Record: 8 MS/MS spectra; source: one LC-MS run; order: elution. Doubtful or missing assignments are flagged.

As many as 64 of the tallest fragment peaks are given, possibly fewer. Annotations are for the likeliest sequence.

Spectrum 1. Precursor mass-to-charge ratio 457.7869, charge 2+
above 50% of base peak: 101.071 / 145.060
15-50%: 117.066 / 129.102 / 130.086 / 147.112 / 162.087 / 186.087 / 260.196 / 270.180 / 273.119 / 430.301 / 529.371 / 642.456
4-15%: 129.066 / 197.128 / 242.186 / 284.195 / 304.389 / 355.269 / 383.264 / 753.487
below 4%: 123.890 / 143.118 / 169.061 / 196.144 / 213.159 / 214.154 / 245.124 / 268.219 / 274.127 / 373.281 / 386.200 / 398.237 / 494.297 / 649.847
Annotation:
- 101.07: imm Q
- 117.07: a2
- 129.10: y1-H2O
- 130.09: y1-NH3
- 145.06: b2
- 147.11: y1
- 186.09: internal GQ
- 213.16: internal IV
- 242.19: y2-H2O
- 245.12: a3
- 260.20: y2
- 270.18: internal IVG
- 273.12: b3
- 284.20: internal GIL
- 355.27: y3-H2O
- 373.28: y3
- 383.26: internal IVGI
- 386.20: b4
- 398.24: internal GQIV
- 430.30: y4
- 529.37: y5
- 642.46: y6
- 753.49: y7-NH3
Rank 1: SGQIVGILK (low) or SGQIVGLLK (low)
I/L variants: identical fragment masses.

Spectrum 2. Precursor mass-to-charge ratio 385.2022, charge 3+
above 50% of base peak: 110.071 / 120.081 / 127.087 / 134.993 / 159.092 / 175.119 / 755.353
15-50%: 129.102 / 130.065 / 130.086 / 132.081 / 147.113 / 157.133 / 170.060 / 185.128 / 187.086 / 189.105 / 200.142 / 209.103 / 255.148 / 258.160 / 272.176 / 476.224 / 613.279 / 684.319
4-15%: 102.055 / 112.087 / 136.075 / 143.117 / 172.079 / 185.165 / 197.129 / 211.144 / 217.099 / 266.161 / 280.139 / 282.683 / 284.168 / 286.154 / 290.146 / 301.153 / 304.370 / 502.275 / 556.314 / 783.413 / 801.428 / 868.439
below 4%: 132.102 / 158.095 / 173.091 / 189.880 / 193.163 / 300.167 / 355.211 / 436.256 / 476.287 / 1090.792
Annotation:
- 110.07: imm H
- 112.09: imm R-NH3
- 158.10: y1-NH3
- 159.09: imm W
- 175.12: y1
- 258.16: a2
- 280.14: internal AAH
- 286.15: b2
- 290.15: y2
- 476.22: y3
- 613.28: y4
- 684.32: y5
- 755.35: y6
- 868.44: y7
Rank 1: VWLAAHWDR (very high)

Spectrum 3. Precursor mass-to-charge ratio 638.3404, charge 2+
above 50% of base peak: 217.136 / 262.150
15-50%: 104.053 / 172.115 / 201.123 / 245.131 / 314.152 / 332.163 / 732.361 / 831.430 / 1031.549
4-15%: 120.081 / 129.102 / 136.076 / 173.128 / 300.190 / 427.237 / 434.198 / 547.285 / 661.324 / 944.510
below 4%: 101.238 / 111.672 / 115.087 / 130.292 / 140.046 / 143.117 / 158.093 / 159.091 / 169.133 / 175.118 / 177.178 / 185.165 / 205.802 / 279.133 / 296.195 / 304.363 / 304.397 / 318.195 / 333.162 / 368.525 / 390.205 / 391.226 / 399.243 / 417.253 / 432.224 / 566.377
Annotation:
- 104.05: imm M
- 158.09: y1-NH3
- 173.13: internal IS-CO
- 175.12: y1
- 201.12: internal IS
- 217.14: a2
- 245.13: b2
- 262.15: y2
- 300.19: internal SLV
- 314.15: b3-H2O
- 332.16: b3
- 427.24: b4-H2O
- 434.20: y4
- 547.29: y5
- 661.32: y6
- 732.36: y7
- 831.43: y8
- 944.51: y9
- 1031.55: y10
Rank 1: MISLVANLGDSR (very high)

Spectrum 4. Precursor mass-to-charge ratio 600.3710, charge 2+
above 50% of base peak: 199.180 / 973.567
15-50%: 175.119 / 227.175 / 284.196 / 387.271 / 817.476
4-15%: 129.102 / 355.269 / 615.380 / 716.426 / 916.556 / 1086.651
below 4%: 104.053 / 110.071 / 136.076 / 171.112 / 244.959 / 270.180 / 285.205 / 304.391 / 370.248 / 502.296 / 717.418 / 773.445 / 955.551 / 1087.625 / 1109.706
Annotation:
- 171.11: internal IG
- 175.12: y1
- 199.18: a2
- 227.18: b2
- 270.18: internal IGV
- 284.20: b3
- 370.25: y3-NH3
- 387.27: y3
- 502.30: y4
- 615.38: y5
- 716.43: y6
- 817.48: y7
- 955.55: y9-H2O
- 973.57: y9
- 1086.65: y10
Rank 1: IIGVTTLDIVR (very high)

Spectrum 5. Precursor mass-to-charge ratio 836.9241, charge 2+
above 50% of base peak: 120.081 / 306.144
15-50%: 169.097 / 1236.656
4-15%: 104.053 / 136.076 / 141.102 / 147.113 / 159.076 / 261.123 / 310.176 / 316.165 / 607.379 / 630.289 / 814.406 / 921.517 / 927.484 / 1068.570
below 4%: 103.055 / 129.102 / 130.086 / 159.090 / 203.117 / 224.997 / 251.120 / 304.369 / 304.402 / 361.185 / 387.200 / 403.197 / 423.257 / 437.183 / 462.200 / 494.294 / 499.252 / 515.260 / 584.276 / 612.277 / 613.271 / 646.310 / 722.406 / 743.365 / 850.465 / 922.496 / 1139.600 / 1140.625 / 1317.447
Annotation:
- 104.05: imm M
- 120.08: imm F
- 129.10: y1-H2O
- 130.09: y1-NH3
- 136.08: imm Y
- 141.10: internal PA-CO
- 147.11: y1
- 159.08: b2
- 169.10: internal PA
- 306.14: b3
- 310.18: y2
- 316.17: internal PAF
- 387.20: internal PAFA
- 423.26: y3
- 437.18: b4
- 462.20: internal FAQD
- 494.29: y4
- 515.26: internal PAFAQ
- 607.38: y5
- 630.29: internal PAFAQD
- 722.41: y6
- 850.47: y7
- 1068.57: y9
- 1139.60: y10
- 1236.66: y11
Rank 1: TGFMPAFAQDLALYK (very high)

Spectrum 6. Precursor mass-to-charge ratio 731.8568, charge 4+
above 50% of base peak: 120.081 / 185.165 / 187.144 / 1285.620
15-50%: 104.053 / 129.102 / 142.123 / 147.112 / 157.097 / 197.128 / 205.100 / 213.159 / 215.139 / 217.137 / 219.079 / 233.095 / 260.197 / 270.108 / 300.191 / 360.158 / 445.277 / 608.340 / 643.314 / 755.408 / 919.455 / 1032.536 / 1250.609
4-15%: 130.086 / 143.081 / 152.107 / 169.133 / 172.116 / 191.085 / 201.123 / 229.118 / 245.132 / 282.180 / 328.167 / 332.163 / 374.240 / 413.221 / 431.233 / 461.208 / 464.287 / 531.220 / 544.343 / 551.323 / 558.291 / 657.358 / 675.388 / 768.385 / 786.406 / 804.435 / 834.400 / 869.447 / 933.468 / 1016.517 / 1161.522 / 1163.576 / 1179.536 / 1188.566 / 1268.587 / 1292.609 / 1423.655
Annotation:
- 104.05: imm M
- 120.08: imm F
- 129.10: y1-H2O
- 130.09: y1-NH3
- 147.11: y1
- 187.14: a2
- 197.13: b2-H2O
- 215.14: b2
- 260.20: y2
- 270.11: internal PGD
- 328.17: b3-H2O
- 360.16: internal MLD
- 461.21: internal TMLD
- 464.29: y4
- 531.22: internal PGDFN
- 551.32: y5
- 608.34: y6
- 643.31: y12++
- 755.41: y7
- 869.45: y8
- 1016.52: y9
- 1188.57: y11
- 1268.59: y12-NH3
- 1285.62: y12
Rank 1: ITMLDM[+15.9949]FEGKDDKVPGDFNFGSGFLK (high)

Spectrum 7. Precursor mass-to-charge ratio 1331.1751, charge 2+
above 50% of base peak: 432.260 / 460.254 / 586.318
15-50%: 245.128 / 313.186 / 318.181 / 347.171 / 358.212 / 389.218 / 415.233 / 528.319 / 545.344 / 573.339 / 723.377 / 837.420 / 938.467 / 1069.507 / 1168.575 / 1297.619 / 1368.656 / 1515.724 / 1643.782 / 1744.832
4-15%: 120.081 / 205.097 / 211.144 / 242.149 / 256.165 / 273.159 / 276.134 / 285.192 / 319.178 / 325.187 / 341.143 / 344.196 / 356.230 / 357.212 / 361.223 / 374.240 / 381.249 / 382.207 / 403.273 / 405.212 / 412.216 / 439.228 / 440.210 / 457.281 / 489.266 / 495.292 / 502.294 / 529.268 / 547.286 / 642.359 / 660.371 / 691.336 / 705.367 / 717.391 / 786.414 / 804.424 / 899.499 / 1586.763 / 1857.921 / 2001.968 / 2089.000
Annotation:
- 120.08: imm F
- 205.10: internal GF
- 242.15: internal ALG
- 256.17: b3
- 276.13: internal GAF
- 285.19: a4
- 313.19: b4
- 318.18: internal LGF
- 341.14: internal PDQ
- 347.17: internal GAFA
- 356.23: y3-H2O
- 357.21: y3-NH3
- 374.24: y3
- 389.22: internal ALGF
- 405.21: internal GFIS
- 432.26: a5
- 440.21: internal PDQV
- 460.25: b5
- 489.27: y4
- 545.34: a6
- 573.34: b6
- 586.32: y5
- 642.36: b7-H2O
- 660.37: b7
- 705.37: y6-H2O
- 717.39: b8
- 723.38: y6
- 786.41: b9-H2O
- 804.42: b9
- 837.42: y7
- 899.50: b10-H2O
- 938.47: y8
- 1069.51: y9
- 1168.58: y10
- 1297.62: y11
- 1368.66: y12
- 1515.72: y13
- 1586.76: y14
- 1643.78: y15
- 1744.83: y16
- 1857.92: y17
- 2001.97: y19
- 2089.00: y20
Rank 1: AALGFISGSLTGAFAEVMTNHPDQVK (very high)

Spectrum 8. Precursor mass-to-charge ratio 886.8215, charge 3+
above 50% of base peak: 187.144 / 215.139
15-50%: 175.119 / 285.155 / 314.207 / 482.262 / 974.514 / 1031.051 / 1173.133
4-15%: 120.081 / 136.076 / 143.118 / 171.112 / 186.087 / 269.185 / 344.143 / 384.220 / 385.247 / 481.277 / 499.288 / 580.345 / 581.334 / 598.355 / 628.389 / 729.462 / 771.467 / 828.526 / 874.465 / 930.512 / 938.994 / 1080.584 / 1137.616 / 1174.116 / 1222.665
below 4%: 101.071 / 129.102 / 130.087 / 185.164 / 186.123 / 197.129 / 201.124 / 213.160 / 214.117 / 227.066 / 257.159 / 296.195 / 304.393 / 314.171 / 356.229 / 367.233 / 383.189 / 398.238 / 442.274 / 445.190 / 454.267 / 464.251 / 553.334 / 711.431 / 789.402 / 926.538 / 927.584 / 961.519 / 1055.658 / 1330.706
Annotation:
- 136.08: imm Y
- 143.12: internal VA-CO
- 171.11: internal VA
- 175.12: y1
- 185.16: internal LV-CO
- 186.09: internal AN
- 186.12: internal NV-CO
- 187.14: a2
- 197.13: b2-H2O
- 201.12: internal TV
- 213.16: internal LV
- 214.12: internal NV
- 215.14: b2
- 257.16: y2-NH3
- 285.16: internal VAN
- 296.20: b3-H2O
- 314.17: internal LAE
- 314.21: b3
- 367.23: b4-H2O
- 385.25: b4
- 398.24: internal LVAN
- 454.27: internal PTVGV
- 481.28: b5-H2O
- 482.26: b5-NH3
- 499.29: b5
- 580.35: b6-H2O
- 581.33: b6-NH3
- 598.36: b6
- 628.39: y6
- 711.43: b7
- 789.40: y14++
- 874.47: y16++
- 930.51: y8-NH3
- 938.99: y17++
- 974.51: y18++
- 1031.05: y19++
- 1080.58: y20++
- 1137.62: y21++
- 1173.13: y22++
- 1222.67: y23++
- 1330.71: y12-NH3
Rank 1: TLVANVLAEAVETASEIYRPTVGVR (high)

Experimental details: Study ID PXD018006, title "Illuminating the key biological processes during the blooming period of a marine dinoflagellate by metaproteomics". The sample is from Prorocentrum donghaiense. Trypsin digestion, Strata-X C18 desalting, high-pH reversed-phase fractionation into 10 fractions, each analysed twice by nano-LC-MS/MS on a Q Exactive HF, data-dependent top-30 acquisition, label-free. Sample details: material: cells (field phytoplankton); setting: coastal sea, dinoflagellate bloom area; extract: tryptic peptides, high-pH reversed-phase fraction. The proteins were cleaved with trypsin. Data were collected with HCD fragmentation on Q Exactive HF.